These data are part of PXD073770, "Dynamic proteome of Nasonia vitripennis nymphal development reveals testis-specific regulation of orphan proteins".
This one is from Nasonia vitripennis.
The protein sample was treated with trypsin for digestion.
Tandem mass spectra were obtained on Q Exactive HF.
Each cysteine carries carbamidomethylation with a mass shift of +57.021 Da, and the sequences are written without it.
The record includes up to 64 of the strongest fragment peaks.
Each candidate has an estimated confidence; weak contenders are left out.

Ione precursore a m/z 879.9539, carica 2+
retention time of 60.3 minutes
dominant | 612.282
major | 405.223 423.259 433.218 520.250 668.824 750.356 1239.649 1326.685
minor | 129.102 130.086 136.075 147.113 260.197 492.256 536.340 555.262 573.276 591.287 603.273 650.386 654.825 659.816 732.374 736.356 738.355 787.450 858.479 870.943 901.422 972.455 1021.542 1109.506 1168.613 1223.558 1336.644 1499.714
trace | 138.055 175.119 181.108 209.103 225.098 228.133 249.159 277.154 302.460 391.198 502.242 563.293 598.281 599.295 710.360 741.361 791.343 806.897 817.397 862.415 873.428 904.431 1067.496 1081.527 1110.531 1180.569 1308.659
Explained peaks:
147.113  y_1
260.197  y_2
423.259  y_3
536.340  y_4
650.386  y_5
787.450  y_6
858.479  y_7
1021.542  y_8
1168.613  y_9
1239.649  y_10
1326.685  y_11
732.374  y_12^2
433.218  b_4
520.250  b_5
591.287  b_6
738.355  b_7
901.422  b_8
972.455  b_9
1109.506  b_10
555.262  b_10^2
1223.558  b_11
612.282  b_11^2
1336.644  b_12
668.824  b_12^2
1499.714  b_13
750.356  b_13^2
806.897  b_14^2
129.102  y_1-18
130.086  y_1-17
1308.659  y_11-18
502.242  b_5-18
573.276  b_6-18
603.273  b_11-18^2
659.816  b_12-18^2
405.223  a_4
492.256  a_5
563.293  a_6
710.360  a_7
873.428  a_8
870.943  prec-18^2
181.108  int AH-28
209.103  int AH
225.098  int HS
228.133  int NI
249.159  int IY-28
277.154  int IY
391.198  int NIY
136.075  immonium Y
Top hit: (pyro)-QLAHSAFYAHNIYLK (confidence 0.99)
Modifications: cyclisation to pyroglutamate on the N-terminus; Bond coverage: 12 of 14; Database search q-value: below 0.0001; Neutral mass: 1757.893 Da; Residues the ladder does not order: Q1-A3